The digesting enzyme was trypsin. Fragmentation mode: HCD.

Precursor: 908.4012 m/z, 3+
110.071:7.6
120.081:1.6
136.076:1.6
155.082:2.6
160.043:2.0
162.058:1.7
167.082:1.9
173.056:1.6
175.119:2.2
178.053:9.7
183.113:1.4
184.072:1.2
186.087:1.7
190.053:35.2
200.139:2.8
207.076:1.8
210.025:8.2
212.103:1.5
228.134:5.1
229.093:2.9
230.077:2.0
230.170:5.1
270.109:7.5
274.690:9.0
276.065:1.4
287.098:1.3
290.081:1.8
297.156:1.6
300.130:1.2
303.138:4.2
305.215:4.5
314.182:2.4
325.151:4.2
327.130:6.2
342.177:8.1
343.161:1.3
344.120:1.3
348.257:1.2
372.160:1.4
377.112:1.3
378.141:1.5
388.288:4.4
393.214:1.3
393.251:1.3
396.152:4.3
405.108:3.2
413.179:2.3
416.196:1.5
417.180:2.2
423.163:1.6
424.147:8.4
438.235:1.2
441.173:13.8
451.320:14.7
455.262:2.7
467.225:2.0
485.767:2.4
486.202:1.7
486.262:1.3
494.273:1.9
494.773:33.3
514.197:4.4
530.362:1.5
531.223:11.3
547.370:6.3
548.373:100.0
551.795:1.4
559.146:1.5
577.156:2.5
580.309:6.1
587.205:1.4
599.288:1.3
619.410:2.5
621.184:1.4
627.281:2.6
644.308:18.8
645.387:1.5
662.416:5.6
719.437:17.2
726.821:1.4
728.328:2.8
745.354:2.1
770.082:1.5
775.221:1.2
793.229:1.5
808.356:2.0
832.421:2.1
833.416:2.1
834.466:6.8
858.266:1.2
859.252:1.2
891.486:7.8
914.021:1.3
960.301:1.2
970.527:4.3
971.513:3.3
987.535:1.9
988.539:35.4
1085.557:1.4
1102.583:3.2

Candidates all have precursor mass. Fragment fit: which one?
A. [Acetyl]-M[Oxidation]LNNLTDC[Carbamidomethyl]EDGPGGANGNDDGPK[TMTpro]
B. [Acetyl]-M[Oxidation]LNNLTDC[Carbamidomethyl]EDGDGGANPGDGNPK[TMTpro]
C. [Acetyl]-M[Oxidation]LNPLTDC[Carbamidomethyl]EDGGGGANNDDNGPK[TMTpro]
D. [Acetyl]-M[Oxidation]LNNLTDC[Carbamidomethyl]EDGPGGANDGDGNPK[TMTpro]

B fits best. Matched b and y ions stand at 9 for A, 17 for B, 8 for C and 13 for D.

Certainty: 99%
What each peak is:
mz,ion
548.373,y2
988.539,y7
190.053,b1
494.773,y7^2
644.308,b5
719.437,y4
451.320,y1
441.173,internal PGDGN
531.223,b4
274.690,y2^2
342.177,internal LNN
891.486,y6
270.109,internal PGD
834.466,y5
327.130,internal PGDG
580.309,b5-CH4SO
662.416,y3
228.134,internal LN
305.215,tag ion
514.197,b4-NH3
970.527,y7-H2O
303.138,b2
971.513,y7-NH3
405.108,internal DC[Carbamidomethyl]E
1102.583,y8
229.093,internal NN
728.328,b6-NH3
200.139,internal LN-CO
455.262,internal LNNL
155.082,internal PG
627.281,b5-NH3
485.767,y7-H2O^2
417.180,b3
745.354,b6
230.077,internal GDG
467.225,b4-CH4SO
290.081,internal C[Carbamidomethyl]E
186.087,internal AN
162.058,a1
173.056,internal DG
645.387,y3-NH3
212.103,internal NP
530.362,y2-H2O
551.795,y8^2
276.065,internal DC[Carbamidomethyl]
1085.557,y8-NH3
344.120,internal GDGN
377.112,internal TDC[Carbamidomethyl]
486.262,y7-NH3^2
287.098,internal DGN
300.130,internal GGAN